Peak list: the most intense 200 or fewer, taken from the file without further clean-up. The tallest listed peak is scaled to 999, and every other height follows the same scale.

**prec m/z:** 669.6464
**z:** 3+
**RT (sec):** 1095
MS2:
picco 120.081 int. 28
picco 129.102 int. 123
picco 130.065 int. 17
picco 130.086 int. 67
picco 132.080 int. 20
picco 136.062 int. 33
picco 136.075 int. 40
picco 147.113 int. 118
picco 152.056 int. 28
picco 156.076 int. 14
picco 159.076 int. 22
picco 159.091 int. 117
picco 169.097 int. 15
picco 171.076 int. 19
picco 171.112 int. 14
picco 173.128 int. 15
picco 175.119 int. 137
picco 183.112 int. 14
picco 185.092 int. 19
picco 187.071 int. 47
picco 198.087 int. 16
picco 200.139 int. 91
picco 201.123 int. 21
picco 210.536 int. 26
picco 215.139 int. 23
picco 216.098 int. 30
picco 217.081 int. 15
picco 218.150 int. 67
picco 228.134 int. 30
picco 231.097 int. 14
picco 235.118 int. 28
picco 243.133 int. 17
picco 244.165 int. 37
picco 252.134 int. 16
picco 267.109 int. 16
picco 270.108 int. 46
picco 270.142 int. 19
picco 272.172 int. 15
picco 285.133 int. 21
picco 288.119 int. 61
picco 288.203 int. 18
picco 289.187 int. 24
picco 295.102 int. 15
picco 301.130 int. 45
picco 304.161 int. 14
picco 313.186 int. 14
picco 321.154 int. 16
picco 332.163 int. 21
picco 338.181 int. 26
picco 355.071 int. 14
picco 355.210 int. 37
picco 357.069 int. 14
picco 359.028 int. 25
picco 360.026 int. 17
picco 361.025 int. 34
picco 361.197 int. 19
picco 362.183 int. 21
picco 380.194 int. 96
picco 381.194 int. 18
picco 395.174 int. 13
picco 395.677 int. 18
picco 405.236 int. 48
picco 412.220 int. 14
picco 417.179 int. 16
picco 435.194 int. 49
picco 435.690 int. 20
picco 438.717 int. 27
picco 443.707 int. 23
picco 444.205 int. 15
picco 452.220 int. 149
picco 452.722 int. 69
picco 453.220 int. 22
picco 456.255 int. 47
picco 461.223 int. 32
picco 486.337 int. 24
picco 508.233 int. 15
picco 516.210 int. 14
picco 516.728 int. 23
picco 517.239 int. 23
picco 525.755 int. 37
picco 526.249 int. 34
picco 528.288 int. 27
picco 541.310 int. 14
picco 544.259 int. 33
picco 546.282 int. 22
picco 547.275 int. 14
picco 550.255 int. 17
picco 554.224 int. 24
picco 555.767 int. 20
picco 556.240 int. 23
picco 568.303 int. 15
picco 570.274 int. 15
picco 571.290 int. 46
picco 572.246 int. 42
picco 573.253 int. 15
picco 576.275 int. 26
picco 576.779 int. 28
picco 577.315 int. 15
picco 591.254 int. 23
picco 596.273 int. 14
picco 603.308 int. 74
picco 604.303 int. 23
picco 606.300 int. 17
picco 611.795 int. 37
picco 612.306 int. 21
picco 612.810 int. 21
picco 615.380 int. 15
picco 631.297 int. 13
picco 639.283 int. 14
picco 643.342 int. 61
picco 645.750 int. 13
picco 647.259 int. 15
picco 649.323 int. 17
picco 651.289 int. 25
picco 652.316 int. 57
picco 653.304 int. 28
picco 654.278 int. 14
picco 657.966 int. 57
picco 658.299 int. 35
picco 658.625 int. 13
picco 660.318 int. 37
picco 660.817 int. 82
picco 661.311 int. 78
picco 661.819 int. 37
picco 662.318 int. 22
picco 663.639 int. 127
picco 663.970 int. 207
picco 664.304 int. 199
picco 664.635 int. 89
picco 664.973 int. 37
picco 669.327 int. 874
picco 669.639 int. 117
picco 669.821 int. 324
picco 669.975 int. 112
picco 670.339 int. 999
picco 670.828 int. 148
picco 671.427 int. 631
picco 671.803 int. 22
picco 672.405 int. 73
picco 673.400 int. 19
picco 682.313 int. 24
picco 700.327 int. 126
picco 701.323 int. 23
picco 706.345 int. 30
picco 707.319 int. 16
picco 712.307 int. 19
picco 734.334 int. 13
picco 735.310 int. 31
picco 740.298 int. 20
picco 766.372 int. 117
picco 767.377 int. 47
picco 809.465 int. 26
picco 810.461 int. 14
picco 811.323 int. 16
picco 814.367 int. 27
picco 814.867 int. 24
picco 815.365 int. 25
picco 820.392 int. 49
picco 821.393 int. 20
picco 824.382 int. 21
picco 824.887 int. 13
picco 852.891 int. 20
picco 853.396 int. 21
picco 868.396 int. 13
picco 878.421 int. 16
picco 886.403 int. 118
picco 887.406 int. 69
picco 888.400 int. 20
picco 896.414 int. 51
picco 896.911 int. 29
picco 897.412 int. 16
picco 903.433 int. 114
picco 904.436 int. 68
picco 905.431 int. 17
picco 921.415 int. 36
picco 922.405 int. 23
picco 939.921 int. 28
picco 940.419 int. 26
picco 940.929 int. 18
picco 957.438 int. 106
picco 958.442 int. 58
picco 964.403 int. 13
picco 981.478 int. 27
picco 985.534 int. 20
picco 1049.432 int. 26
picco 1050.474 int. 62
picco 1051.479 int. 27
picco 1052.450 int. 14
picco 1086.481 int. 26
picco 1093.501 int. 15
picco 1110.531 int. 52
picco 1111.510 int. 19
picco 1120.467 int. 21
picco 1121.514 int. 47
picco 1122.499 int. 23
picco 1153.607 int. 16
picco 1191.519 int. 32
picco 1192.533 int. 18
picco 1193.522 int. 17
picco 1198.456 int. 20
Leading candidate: IEHPTAGNTEAWEDTHAK
Chance of being right: 0.99
Molecular formula: C86H127N25O31
Calculated mass: 2005.9130 Da
Precursor error: +2.2 ppm
Explained intensity: 33%
Bonds covered: 14 of 17
From protein: Neurofibromin (NF1, P21359)
Residues: 766-783
Measured neutral mass: 2005.917 Da
Stretches of unproven order: I1-E2, P4-A6
Labelled peaks: y1-18 (129.102), y1-17 (130.086), y1 (147.113), immonium W (159.091), y2-18 (200.139), y2-17 (201.123), a2 (215.139), y2 (218.150), b2 (243.133), PTA-18 internal (252.134), PTA internal (270.142), y3-17 (338.181), y3 (355.210), b3-18 (362.183), b3 (380.194), b3 isotope (381.194), y7-17^2 (435.194), y7^2 (443.707), y7^2 isotope (444.205), b9-18^2 (452.220), b9-18^2 isotope (452.722), b9-18^2 2nd isotope (453.220), y4 (456.255), b9^2 (461.223), EAWE internal (516.210), b10-17^2 (517.239), y5 (571.290), b6 (649.323), y11^2 (651.289), precursor-18^3 (663.639), precursor-17^3 (663.970), precursor-17^3 isotope (664.304), precursor-17^3 2nd isotope (664.635), precursor-17^3 3rd isotope (664.973), precursor^3 (669.639), precursor^3 isotope (669.975), y6-18 (682.313), y6 (700.327), b7 (706.345), y15^2 (814.367), y15^2 isotope (814.867), y15^2 2nd isotope (815.365), b8 (820.392), b8 isotope (821.393), y7-18 (868.396), y7 (886.403), y7 isotope (887.406), b9-18 (903.433), b9-18 isotope (904.436), b17-17^2 (922.405), y8 (957.438), y8 isotope (958.442), b10 (1050.474), b10 isotope (1051.479), y9 (1086.481), b11 (1121.514)

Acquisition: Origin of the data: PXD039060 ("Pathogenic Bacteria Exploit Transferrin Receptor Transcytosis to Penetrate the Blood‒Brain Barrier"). Source organism: Homo sapiens. Recorded for this sample: strain: HBMEC (human brain microvascular endothelial cells). Peptides were generated by digestion with trypsin. Run on Q Exactive HF, fragmented with HCD.